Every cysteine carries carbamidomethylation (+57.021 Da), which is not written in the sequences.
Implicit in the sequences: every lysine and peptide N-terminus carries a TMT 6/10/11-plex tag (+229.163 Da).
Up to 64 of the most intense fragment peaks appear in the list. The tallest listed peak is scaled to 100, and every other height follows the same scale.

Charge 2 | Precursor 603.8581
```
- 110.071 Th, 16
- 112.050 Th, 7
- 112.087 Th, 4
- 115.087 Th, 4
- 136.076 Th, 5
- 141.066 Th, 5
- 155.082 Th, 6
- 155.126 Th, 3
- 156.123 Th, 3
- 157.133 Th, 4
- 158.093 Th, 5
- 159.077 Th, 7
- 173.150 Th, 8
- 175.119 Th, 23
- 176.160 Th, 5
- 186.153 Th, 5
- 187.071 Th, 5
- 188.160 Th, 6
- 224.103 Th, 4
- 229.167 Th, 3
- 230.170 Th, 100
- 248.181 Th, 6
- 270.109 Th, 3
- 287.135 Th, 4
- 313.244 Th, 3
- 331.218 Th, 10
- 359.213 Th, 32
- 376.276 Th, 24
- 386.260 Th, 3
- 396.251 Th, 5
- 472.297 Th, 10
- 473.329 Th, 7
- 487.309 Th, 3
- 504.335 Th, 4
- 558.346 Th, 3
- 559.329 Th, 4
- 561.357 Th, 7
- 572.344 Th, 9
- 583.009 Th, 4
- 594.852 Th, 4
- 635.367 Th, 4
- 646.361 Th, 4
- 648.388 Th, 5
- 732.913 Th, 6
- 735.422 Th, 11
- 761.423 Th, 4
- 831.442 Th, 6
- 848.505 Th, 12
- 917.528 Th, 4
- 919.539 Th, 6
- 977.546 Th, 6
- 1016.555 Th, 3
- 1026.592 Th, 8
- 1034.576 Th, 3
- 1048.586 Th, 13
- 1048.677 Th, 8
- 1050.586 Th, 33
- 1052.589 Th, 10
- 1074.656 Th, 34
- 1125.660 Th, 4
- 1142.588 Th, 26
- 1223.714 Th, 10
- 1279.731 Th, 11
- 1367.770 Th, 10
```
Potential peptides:
- ELSSGQK: very strong, 99%
Elemental formula: C46[13C]8H93N11[15N]2O17; Mass error: -0.4 ppm; Bond coverage: 6 of 6; Protein match: Protein unc-13 homolog D (UNC13D, Q70J99); Stretches of unproven order: none
Peak identities: 376.276 [y1+] | 504.335 [y2+] | 561.357 [y3+] | 648.388 [y4+] | 735.422 [y5+] | 848.505 [y6+] | 359.213 [b1+] | 472.297 [b2+] | 559.329 [b3+] | 646.361 [b4+] | 831.442 [b6+] | 487.309 [y2-NH3+] | 331.218 [a1+] | 594.852 [prec-H2O++] | 230.170 [tag ion]

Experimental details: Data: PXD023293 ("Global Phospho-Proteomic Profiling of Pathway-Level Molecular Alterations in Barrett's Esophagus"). Species of origin: Homo sapiens. Protease: trypsin. Acquisition was done on Q Exactive HF-X. Note that fragments of known charge are reported as if singly charged.